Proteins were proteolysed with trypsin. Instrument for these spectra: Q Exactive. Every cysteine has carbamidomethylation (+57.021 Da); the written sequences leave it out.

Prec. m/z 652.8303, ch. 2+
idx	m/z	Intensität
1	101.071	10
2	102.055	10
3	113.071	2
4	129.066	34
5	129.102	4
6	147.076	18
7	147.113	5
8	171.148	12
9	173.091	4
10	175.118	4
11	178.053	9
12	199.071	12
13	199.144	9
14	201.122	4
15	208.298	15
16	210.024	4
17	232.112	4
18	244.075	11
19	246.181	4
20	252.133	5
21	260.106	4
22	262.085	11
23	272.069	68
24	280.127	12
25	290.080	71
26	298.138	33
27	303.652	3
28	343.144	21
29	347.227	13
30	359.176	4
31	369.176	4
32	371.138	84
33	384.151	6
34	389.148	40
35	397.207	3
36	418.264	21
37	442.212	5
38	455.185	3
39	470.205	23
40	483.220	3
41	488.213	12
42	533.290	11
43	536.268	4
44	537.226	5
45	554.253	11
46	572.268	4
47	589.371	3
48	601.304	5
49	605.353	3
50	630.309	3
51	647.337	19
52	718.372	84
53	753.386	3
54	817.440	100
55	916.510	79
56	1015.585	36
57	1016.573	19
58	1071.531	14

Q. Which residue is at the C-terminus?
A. The residue is lysine (K).

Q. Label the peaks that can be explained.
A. {"102.06": "a1", "129.10": "y1-H2O", "147.11": "y1", "171.15": "internal-VV-CO", "173.09": "internal-AT", "199.14": "internal-VV", "201.12": "internal-TV", "232.11": "internal-CV-CO", "246.18": "y2", "260.11": "internal-CV", "262.09": "a2", "272.07": "b2-H2O", "290.08": "b2", "347.23": "y3", "359.18": "internal-CVV", "371.14": "b3-H2O", "389.15": "b3", "418.26": "y4", "470.21": "b4-H2O", "488.21": "b4", "533.29": "y5", "630.31": "y6-NH3", "647.34": "y6", "718.37": "y7", "817.44": "y8", "916.51": "y9", "1015.59": "y10"}

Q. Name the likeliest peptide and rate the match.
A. ECVVVANDATVK
Conf.: 99%

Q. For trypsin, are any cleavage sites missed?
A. None.

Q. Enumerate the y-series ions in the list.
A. y1, y2, y3, y4, y5, y6, y7, y8, y9 and y10.